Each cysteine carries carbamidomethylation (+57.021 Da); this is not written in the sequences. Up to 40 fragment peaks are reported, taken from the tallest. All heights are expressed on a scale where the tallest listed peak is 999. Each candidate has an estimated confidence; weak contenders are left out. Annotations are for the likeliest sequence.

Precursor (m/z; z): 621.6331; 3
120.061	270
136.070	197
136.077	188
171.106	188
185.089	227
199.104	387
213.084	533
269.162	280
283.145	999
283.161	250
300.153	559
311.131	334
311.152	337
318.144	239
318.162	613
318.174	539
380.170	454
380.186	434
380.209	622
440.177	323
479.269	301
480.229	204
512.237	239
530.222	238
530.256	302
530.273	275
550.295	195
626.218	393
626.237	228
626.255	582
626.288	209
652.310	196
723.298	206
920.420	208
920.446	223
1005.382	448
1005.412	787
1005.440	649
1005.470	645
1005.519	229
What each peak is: 120.061 is y1 +T; 318.162 is y3 +PT; 530.256 is y5 +PD; 311.131 is b2 +YF; 440.177 is b3 +E; 626.255 is b5 +AD; 723.298 is b6 +P; 1005.440 is b9 +PGQ; 300.153 is y3-H2O; 512.237 is y5-H2O; 283.145 is a2; 380.186 is internal-PPGQ; 550.295 is internal-PPGQVA; 136.077 is immonium Y
Plausible peptides:
* YFEADPPGQVAASPDPTT - high, 90%
PTMs: none
Elemental formula: C83H119N19O30
Calculated monoisotopic mass: 1861.8370 Da
Precursor error: +21.7 ppm
Backbone bonds with an ion: 8 of 17
Order not fixed by the main ion series: Y1-F2, A4-D5, P7-Q9, V10-S13, P14-D15, P16-T17

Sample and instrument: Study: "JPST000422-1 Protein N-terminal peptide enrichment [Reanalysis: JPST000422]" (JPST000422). Experimental condition: run type: fraction series; organism: Homo sapiens; strain: HEK293T; material: cells; extract: TrypN digest, SCX salt gradient fractionation; fraction: SCX fraction 3. The digesting enzyme was trypsin. What were the spectra measured on? Orbitrap Fusion Lumos.